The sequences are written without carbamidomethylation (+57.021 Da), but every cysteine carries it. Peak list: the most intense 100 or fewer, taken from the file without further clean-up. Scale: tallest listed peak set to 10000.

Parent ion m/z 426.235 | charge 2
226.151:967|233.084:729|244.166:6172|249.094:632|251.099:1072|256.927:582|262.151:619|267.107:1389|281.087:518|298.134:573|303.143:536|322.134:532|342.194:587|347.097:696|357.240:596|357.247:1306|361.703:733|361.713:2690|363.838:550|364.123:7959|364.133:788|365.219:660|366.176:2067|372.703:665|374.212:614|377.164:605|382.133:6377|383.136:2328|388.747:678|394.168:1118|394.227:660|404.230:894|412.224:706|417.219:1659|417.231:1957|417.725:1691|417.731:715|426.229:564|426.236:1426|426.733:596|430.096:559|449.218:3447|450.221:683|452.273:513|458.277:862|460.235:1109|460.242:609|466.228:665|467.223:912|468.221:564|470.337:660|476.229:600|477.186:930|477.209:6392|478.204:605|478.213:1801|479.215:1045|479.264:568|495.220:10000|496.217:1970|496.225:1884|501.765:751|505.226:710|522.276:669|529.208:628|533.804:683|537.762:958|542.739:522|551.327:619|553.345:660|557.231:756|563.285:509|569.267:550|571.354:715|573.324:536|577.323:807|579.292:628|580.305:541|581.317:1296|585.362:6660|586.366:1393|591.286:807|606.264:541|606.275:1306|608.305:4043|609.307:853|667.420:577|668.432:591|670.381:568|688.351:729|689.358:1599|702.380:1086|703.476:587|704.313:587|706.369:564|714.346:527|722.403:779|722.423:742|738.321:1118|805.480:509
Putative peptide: EHDLLPK 0.98
Mods: none; Theoretical neutral mass: 850.4549 Da; Explained intensity: 56%; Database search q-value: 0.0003; Species: Candidatus Lokiarchaeum
Interpreted peaks:
m/z 244.17: y2
m/z 249.09: b2-H2O
m/z 267.11: b2
m/z 357.25: y3
m/z 361.71: y6^2
m/z 364.12: b3-H2O
m/z 366.18: HDL internal
m/z 382.13: b3
m/z 383.14: b3+i
m/z 417.23: parent-H2O^2
m/z 417.73: parent-NH3^2
m/z 417.73: parent-H2O^2+i
m/z 426.24: parent^2
m/z 467.22: a4
m/z 470.34: y4
m/z 477.21: b4-H2O
m/z 478.21: b4-H2O+i
m/z 479.22: b4-H2O+2i
m/z 479.26: HDLL internal
m/z 495.22: b4
m/z 496.23: b4+i
m/z 585.36: y5
m/z 586.37: y5+i
m/z 608.31: b5
m/z 609.31: b5+i
m/z 722.42: y6

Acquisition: The sample analysed here came from Candidatus Lokiarchaeum ossiferum. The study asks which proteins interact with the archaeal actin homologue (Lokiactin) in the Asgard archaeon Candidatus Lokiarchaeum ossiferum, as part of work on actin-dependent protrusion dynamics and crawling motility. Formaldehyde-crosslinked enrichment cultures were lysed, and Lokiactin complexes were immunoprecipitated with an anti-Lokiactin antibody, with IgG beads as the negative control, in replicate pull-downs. Enzyme: trypsin. Spectrometer: timsTOF HT.